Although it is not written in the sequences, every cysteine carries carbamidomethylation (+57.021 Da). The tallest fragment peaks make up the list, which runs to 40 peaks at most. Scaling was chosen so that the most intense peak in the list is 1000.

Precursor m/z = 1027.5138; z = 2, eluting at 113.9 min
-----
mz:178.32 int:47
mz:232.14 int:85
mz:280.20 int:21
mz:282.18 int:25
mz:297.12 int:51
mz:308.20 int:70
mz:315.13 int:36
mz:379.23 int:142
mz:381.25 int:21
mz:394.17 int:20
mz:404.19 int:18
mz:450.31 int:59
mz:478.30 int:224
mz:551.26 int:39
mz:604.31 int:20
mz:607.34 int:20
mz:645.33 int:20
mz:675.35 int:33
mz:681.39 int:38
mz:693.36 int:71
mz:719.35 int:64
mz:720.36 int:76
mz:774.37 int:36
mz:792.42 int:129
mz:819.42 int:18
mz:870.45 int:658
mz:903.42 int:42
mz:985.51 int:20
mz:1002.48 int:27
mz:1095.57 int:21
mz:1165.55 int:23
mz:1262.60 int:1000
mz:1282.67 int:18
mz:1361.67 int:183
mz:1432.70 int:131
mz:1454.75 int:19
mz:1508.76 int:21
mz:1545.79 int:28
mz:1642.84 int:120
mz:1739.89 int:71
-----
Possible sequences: {"EGQPPLAVPYVEEQLGDGR": "90%", "EGQPPLAVPYVEEQIGDGR": "10%"}
Mass alone cannot separate the I and L versions.
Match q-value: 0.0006
Peak annotations for the leading candidate: y11 at 1262.60, y16++ at 870.45, internal PPLAV at 478.30, y12 at 1361.67, internal PPLA at 379.23, y13 at 1432.70, b8 at 792.42, y15 at 1642.84, y2 at 232.14, y16 at 1739.89, b7 at 693.36, internal PPL at 308.20, b3-H2O at 297.12, y8 at 903.42, y7 at 774.37, b3 at 315.13, b7-H2O at 675.35, y14 at 1545.79, y9 at 1002.48, internal PLA at 282.18, y10 at 1165.55, internal PLAV at 381.25, b6-H2O at 604.31, b4-H2O at 394.17, y6 at 645.33, y4 at 404.19

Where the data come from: The sample: organism: Homo sapiens; method: Orbitrap Fusion Lumos, trypsin digest, EThcD. Protease used: trypsin. Precursor fragmentation: HCD.